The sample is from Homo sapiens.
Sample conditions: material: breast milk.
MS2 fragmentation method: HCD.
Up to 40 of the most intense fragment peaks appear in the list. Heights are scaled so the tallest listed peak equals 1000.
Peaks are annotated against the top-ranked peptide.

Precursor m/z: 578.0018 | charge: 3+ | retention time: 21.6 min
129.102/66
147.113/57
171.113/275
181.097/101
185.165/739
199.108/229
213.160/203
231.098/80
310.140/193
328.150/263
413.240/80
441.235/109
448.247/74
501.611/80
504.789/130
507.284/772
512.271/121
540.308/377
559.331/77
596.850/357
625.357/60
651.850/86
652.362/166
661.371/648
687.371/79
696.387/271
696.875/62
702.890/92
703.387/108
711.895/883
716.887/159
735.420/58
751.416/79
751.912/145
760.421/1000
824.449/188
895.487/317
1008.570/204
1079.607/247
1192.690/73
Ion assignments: y1 = 147.113; y5 = 559.331; y6 = 696.387; y7 = 824.449; y8 = 895.487; y8²⁺ = 448.247; y9 = 1008.570; y9²⁺ = 504.789; y10 = 1079.607; y11 = 1192.690; y11²⁺ = 596.850; y12²⁺ = 661.371; y13²⁺ = 711.895; y14²⁺ = 760.421; y14³⁺ = 507.284; b2 = 213.160; b5 = 540.308; y1-H2O = 129.102; y12-H2O²⁺ = 652.362; y13-H2O²⁺ = 702.890; y13-NH3²⁺ = 703.387; y14-H2O²⁺ = 751.416; y14-NH3²⁺ = 751.912; a2 = 185.165; internal-PT-CO = 171.113; internal-PT-H2O = 181.097; internal-PT = 199.108; internal-TE = 231.098; internal-PTE-H2O = 310.140; internal-PTE = 328.150; internal-PTEI = 441.235; internal-PTEIA = 512.271; internal-PTEIAL = 625.357
Sequences that fit:
1. LVPTEIALAQHRANAK [very strong]
Mods: none; Molecular formula: C76H130N24O22; Calculated mass: 1730.9792 Da; Mass error: +2.5 ppm; Intensity explained: 94%; Protein match: Bile salt-activated lipase (CEL, P19835); Order not fixed by the main ion series: L1-V2, R12-A15